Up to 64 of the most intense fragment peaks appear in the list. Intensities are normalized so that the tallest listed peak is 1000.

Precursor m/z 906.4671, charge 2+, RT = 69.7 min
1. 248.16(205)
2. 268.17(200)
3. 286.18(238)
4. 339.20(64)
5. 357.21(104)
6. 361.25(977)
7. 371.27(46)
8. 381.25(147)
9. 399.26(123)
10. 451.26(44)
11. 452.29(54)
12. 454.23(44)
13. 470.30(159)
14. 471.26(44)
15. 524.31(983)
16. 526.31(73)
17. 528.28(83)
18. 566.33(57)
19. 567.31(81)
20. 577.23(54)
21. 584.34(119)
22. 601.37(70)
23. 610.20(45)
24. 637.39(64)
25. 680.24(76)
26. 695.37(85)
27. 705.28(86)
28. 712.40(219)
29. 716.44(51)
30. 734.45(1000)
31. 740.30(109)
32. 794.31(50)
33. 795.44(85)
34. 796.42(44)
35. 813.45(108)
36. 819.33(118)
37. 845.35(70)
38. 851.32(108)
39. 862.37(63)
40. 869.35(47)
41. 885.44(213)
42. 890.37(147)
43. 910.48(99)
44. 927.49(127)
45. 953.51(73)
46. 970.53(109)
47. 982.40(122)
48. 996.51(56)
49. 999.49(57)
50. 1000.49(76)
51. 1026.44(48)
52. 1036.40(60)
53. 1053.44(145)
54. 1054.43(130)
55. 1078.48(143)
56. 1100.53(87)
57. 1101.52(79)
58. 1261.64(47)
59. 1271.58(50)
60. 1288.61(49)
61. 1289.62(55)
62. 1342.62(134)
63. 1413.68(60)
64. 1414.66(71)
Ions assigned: 248.16 [y2+ +TK], 361.25 [y3+ +I], 524.31 [y4+ +Y], 637.39 [y5+ +L], 734.45 [y6+ +P], 885.44 [y7+ +C(+47.98)], 999.49 [y8+ +N], 1100.53 [y9+ +T], 1342.62 [y11+ +NQ], 1413.68 [y12+ +A], 286.18 [b3+ +AIT], 399.26 [b4+ +I], 470.30 [b5+ +A], 584.34 [b6+ +N], 712.40 [b7+ +Q], 813.45 [b8+ +T], 927.49 [b9+ +N], 1078.48 [b10+ +C(+47.98)], 1288.61 [b12+ +PL], 716.44 [y6-H2O+], 268.17 [b3-H2O+], 381.25 [b4-H2O+], 452.29 [b5-H2O+], 566.33 [b6-H2O+], 567.31 [b6-NH3+], 695.37 [b7-NH3+], 795.44 [b8-H2O+], 796.42 [b8-NH3+], 910.48 [b9-NH3+], 1271.58 [b12-NH3+], 371.27 [a4+], 1289.62 [b12+ iso1]
Call: AITIANQTNC(+47.98)PLYITK (90%)
PTMs: trioxidation on C10 | Mass error: +3.4 ppm | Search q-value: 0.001 | Organism: Homo sapiens | Residues whose order the peaks leave open: A1-T3, T15-K16

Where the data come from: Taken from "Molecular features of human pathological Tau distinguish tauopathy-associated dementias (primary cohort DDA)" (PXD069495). Organism: Homo sapiens. The sample: material: cerebral cortex; clinical group: chronic traumatic encephalopathy; extract: sarkosyl-insoluble fraction. Proteins were proteolysed with trypsin. The experiment used timsTOF Pro as its mass spectrometer.